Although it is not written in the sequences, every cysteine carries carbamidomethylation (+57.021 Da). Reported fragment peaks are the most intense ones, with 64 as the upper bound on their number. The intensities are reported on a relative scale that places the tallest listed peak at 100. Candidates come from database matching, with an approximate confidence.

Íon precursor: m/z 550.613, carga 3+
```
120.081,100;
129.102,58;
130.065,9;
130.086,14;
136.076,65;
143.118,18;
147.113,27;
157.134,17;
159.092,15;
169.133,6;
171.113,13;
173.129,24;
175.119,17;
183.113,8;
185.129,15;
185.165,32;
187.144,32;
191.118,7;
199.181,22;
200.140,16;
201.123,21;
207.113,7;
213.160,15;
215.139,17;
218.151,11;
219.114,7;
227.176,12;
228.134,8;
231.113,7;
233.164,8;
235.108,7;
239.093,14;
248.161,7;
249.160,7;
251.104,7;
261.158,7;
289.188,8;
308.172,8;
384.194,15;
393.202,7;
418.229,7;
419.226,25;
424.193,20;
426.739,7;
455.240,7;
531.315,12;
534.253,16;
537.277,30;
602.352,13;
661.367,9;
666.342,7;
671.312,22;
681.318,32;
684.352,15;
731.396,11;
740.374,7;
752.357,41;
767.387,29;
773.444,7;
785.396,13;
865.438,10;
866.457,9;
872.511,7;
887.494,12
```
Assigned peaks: 120.081 -> immonium F, 129.102 -> y1-H2O, 130.086 -> y1-NH3, 147.113 -> y1, 248.161 -> y2, 384.194 -> b7-H2O++, 393.202 -> b7++, 419.226 -> y4, 424.193 -> b4, 534.253 -> y5, 537.277 -> b5, 666.342 -> b6-H2O, 681.318 -> y6, 684.352 -> b6, 752.357 -> y7, 767.387 -> b7-H2O, 785.396 -> b7, 865.438 -> y8
Candidate sequences:
#1 HTNALFTIAFDGNTK: 99%
Explained intensity: 43%
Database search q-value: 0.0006

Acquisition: The protease here was trypsin.